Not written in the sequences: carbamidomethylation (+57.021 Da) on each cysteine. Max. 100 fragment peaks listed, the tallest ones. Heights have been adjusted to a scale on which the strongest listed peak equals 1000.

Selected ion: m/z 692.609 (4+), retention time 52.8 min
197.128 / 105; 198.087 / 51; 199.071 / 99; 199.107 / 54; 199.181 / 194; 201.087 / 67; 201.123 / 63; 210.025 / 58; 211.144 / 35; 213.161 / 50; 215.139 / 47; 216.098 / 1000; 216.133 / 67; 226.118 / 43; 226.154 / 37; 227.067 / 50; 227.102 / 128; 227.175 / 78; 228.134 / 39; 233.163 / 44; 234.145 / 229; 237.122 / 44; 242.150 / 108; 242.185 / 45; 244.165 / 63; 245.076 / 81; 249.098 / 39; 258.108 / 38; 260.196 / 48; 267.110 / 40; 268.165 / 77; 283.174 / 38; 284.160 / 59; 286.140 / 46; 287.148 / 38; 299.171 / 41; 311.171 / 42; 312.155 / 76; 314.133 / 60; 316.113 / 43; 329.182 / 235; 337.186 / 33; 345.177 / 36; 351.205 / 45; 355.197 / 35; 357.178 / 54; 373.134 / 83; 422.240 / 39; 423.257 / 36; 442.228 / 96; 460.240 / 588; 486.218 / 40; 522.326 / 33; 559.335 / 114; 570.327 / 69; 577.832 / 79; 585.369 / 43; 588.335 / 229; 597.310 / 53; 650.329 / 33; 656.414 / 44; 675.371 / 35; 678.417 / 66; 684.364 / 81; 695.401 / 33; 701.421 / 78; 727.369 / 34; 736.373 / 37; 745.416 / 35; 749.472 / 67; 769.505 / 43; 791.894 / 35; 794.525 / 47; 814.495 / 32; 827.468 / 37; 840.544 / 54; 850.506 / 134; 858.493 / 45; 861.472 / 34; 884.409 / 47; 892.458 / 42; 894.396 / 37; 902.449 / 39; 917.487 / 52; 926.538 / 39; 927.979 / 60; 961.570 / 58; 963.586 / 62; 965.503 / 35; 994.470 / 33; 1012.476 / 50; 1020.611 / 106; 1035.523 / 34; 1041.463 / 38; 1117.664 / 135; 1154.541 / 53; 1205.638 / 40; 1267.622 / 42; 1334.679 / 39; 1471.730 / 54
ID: SQILGAEDVAAIQHEEDFLIKPESK
P(correct): 99%
Chemical formula: C122H195N31O42
Calculated monoisotopic mass: 2766.4076 Da
Matched intensity: 62%
Bonds covered: 14 of 24
Observed mass: 2766.407 Da
Order not shown by the fragments: S1-Q2, L4-A6, E7-V9, A11-Q13, E16-D17, P22-E23, S24-K25
Fragment matches:
234.145	y2
460.240	y4
588.335	y5
701.421	y6
814.495	y7
961.570	y8
1205.638	y10
1334.679	y11
1471.730	y12
736.373	y12^2
892.458	y15^2
927.979	y16^2
216.098	b2
329.182	b3
570.327	b6
1267.622	b23^2
216.133	y2-18
345.177	y3-18
442.228	y4-18
727.369	y12-18^2
791.894	y13-17^2
198.087	b2-18
199.071	b2-17
311.171	b3-18
312.155	b3-17
199.107	internal-PE-28
199.181	internal-IL-28
201.087	internal-AE
226.154	internal-KP
227.067	internal-ED-18
227.102	internal-PE
227.175	internal-IL
242.150	internal-QI
242.185	internal-IK
245.076	internal-ED
249.098	internal-HE-18
258.108	internal-GAE
267.110	internal-HE
286.140	internal-DVA
314.133	internal-PES
316.113	internal-AED
337.186	internal-KPE-18
355.197	internal-KPE
357.178	internal-DVAA
373.134	internal-GAED

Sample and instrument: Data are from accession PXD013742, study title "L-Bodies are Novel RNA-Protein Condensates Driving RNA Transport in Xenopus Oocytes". organism=Xenopus laevis. Sample conditions: material: oocyte lysate, cross-linked, size-exclusion void-volume fractions; time: stage II oocyte. Proteolytic enzyme: trypsin. Run on Q Exactive.